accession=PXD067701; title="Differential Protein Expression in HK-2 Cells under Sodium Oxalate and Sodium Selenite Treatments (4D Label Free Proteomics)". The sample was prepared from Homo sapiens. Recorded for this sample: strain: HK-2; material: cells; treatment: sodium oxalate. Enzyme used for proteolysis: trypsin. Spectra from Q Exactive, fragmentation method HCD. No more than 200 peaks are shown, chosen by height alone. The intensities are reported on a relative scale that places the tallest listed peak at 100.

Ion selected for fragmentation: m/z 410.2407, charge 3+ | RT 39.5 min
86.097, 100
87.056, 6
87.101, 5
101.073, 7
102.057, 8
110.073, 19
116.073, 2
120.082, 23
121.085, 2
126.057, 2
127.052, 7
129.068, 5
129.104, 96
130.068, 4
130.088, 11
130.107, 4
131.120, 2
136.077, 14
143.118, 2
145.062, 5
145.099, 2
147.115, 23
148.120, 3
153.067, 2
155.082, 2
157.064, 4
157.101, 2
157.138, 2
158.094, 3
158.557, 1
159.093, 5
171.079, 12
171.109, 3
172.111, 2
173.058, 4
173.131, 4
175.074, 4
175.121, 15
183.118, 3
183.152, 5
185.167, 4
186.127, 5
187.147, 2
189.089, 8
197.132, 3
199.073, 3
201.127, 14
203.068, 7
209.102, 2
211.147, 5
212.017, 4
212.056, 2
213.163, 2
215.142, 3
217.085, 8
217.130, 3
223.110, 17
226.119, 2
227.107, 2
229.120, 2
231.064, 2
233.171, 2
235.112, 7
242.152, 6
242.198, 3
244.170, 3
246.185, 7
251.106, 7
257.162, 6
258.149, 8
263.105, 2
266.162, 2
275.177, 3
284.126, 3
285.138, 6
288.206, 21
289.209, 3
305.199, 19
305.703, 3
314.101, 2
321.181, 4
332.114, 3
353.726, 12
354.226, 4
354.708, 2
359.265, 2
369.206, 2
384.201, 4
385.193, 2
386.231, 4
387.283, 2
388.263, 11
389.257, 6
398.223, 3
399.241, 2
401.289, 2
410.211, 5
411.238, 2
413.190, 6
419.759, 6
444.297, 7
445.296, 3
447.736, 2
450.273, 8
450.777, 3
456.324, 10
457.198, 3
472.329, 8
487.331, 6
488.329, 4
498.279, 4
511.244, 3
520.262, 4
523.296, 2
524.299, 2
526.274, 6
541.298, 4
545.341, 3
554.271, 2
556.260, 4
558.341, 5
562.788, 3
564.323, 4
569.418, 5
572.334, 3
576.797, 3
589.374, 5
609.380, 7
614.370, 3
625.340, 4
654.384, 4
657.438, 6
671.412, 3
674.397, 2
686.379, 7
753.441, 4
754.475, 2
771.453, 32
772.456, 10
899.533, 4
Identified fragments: 86.097 = imm L/I | 87.101 = imm L/I M+1 | 102.057 = imm E | 129.104 = y1-H2O | 130.088 = y1-NH3 | 130.107 = y1-H2O M+1 | 147.115 = y1 | 159.093 = imm W | 189.089 = a2 | 199.073 = b2-H2O | 217.085 = b2 | 246.185 = y2 | 359.265 = y3 | 386.231 = y6^2 | 399.241 = internal WLV | 413.190 = internal PEW | 450.273 = y7^2 | 450.777 = y7^2 M+1 | 526.274 = internal PEWL | 545.341 = y4 | 564.323 = y9^2 | 625.340 = internal PEWLV | 674.397 = y5 | 753.441 = y6-H2O | 771.453 = y6 | 772.456 = y6 M+1 | 899.533 = y7
Plausible peptides:
1. TDIKPEWLVK: 0.99
PTMs: none; Precursor error: +11.3 ppm; Cleavages seen: 9 of 9; From protein: ATP-dependent RNA helicase DHX15 (DHX15, O43143); Position in protein: 751-760; Organism: Homo sapiens; Cleavage: one end was not made by the enzyme; Residues the ladder does not order: none